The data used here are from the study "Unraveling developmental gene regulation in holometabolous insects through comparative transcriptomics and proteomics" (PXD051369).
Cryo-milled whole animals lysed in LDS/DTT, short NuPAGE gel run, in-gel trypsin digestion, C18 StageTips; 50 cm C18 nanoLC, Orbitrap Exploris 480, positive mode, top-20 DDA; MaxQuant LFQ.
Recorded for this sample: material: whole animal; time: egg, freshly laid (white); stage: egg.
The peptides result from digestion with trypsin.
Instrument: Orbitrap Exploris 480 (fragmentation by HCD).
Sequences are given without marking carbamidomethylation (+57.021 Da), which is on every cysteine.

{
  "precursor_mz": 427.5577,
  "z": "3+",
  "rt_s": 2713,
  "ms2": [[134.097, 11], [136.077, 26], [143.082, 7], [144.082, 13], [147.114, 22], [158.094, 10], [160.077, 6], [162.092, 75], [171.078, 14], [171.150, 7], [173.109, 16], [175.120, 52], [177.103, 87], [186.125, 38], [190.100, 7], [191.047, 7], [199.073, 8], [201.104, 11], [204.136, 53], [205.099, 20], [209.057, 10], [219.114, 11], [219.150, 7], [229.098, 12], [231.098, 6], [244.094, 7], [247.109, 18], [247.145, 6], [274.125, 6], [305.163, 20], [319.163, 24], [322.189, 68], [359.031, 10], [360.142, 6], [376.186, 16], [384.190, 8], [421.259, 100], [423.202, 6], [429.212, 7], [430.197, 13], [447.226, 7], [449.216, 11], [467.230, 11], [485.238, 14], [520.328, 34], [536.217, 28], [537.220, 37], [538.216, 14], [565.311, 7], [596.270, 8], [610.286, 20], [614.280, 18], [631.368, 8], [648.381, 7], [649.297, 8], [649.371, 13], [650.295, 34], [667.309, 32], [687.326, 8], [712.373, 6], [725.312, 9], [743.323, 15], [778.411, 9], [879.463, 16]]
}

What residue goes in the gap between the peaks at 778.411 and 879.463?
The gap amounts to 101.052; the matching residue is threonine (T) at residue mass 101.048.

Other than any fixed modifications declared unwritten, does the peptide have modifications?
None to report.

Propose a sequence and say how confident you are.
  ESGKTEEVVFR: confident

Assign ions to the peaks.
y1-NH3 at 158.094; y1 at 175.120; b2-H2O at 199.073; y2-NH3 at 305.163; y2 at 322.189; TEE internal at 360.142; b4-H2O at 384.190; y3 at 421.259; b5-H2O at 485.238; y4 at 520.328; b6-H2O at 614.280; y5 at 649.371; b7-H2O at 743.323; y6 at 778.411; y7 at 879.463
Probably mixed in: GFLCGDGK, charge 2, m/z 427.20; its peaks: y1 at 147.114; y2 at 204.136; b2 at 205.099; y3 at 319.163; y4 at 376.186; y5 at 536.217; y6 at 649.297